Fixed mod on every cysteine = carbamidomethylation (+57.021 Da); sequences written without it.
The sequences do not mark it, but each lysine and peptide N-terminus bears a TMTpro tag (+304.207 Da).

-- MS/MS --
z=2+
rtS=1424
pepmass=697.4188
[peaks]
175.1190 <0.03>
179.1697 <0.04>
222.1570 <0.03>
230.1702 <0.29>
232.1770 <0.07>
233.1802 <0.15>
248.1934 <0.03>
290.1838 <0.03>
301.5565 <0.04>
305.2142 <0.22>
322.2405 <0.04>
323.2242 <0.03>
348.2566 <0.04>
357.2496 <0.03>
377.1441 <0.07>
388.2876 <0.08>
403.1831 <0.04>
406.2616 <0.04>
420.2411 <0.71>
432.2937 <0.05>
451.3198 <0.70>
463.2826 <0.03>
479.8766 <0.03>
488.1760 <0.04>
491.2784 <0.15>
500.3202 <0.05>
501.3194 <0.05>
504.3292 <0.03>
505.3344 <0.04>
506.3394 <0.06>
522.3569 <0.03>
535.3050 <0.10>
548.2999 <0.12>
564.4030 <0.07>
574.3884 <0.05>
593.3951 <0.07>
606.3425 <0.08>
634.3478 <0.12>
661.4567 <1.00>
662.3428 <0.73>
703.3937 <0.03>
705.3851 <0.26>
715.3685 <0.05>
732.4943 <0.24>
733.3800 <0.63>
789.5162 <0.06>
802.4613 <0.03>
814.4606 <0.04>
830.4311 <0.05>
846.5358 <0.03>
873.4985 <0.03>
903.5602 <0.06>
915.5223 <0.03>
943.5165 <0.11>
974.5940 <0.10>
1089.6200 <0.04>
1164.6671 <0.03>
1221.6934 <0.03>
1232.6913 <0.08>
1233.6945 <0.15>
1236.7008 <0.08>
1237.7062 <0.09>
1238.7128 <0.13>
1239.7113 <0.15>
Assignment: DAGNAPLK
Estimated probability: 0.99
Lower-ranked matches: n/a
Modified residues: only the fixed ones
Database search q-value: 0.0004
Protein match: Filamin B (Flnb, A0A0G2JXT8)
Residues the ladder does not order: none
Identified fragments:
305.2142 → intact tag
420.2411 → b1
451.3198 → y1
463.2826 → a2
491.2784 → b2
548.2999 → b3
564.4030 → y2
634.3478 → a4
661.4567 → y3
662.3428 → b4
705.3851 → a5
715.3685 → b5-H2O
732.4943 → y4
733.3800 → b5
830.4311 → b6
846.5358 → y5
903.5602 → y6
915.5223 → a7
943.5165 → b7
974.5940 → y7

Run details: Taxonomy: Rattus norvegicus. Sample details: material: whole brain. Protease: trypsin. How were the spectra acquired? On Orbitrap Fusion, using HCD.